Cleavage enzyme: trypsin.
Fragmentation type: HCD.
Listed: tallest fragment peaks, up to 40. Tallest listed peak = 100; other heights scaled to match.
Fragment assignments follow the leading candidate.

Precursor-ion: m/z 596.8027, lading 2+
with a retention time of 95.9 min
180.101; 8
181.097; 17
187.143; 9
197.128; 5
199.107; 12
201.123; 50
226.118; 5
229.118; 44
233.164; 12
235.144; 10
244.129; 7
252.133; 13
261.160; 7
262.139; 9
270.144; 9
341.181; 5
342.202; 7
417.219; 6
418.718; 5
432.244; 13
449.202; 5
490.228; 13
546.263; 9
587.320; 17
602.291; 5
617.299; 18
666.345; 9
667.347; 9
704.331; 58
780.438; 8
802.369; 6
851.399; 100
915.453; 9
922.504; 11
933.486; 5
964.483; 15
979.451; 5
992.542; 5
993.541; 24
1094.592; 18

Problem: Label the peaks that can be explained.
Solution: {"201.12": "a2", "229.12": "b2", "233.16": "internal IF-CO", "261.16": "internal IF", "342.20": "b3", "417.22": "y3", "546.26": "y4", "617.30": "y5", "704.33": "y6", "851.40": "y7", "964.48": "y8"}

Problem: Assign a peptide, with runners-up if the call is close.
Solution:
#1 DLIFSAENQR (prob. 99%)

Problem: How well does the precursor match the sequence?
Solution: Referenced to the computed m/z of 596.8015, the error is +2.0 ppm.